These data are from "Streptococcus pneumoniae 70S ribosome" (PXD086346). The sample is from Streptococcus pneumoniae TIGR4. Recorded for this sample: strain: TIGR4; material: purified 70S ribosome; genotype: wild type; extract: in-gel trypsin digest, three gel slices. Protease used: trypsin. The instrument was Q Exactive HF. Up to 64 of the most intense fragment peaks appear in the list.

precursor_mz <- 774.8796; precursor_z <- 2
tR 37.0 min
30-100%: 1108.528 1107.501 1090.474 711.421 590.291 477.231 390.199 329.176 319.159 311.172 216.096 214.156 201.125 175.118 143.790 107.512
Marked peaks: [(319.159, "y3"), (390.199, "y4"), (477.231, "y5"), (1107.501, "y11"), (201.125, "b2"), (329.176, "b3"), (1090.474, "y11-NH3"), (311.172, "b3-H2O"), (216.096, "internal-SQ")]
Best match: ISQLNSNSDISAGDK
Assignment confidence: 90%
Modifications: none
Molecular formula: C62H105N19O27
Theoretical neutral mass: 1547.7427 Da
Cleavages seen: 6 of 14
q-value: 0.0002
From protein: Cell shape-determining protein MreC (mreC, Q8DMY2)
Residues: 205-219
Species: Streptococcus pneumoniae